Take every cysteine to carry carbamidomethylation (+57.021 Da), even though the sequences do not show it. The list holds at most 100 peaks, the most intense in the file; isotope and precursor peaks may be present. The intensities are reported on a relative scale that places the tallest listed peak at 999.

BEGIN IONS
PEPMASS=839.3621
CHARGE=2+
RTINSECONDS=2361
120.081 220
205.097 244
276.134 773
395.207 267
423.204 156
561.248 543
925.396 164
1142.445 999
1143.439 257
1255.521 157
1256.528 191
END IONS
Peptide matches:
- FGAFIGCSNYPECR (90%)
Formula: C73H104N20O22S2
Error: +1.3 ppm
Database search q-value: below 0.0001
Protein match: DNA topoisomerase 1 (topA, A0A0H3CA12)
Organism: Caulobacter vibrioides
Order not shown by the fragments: F1-G2, G6-C7, S8-Y10, P11-R14
Matched peaks: imm. F = 120.081 | b(2)+ = 205.097 | b(3)+ = 276.134 | a(4)+ = 395.207 | b(4)+ = 423.204 | y(4)+ = 561.248 | y(7)+ = 925.396 | y(9)+ = 1142.445 | y(9)+ 13C = 1143.439 | y(10)+ = 1255.521 | y(10)+ 13C = 1256.528

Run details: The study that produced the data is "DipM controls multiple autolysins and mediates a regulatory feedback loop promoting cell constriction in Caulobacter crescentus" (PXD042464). Source species: Caulobacter vibrioides. Sample details: strain: NA1000 derivative; material: cells; extract: anti-FLAG co-immunoprecipitation after formaldehyde crosslinking. Enzyme: trypsin. Instrument: Q Exactive Plus (fragmentation by HCD).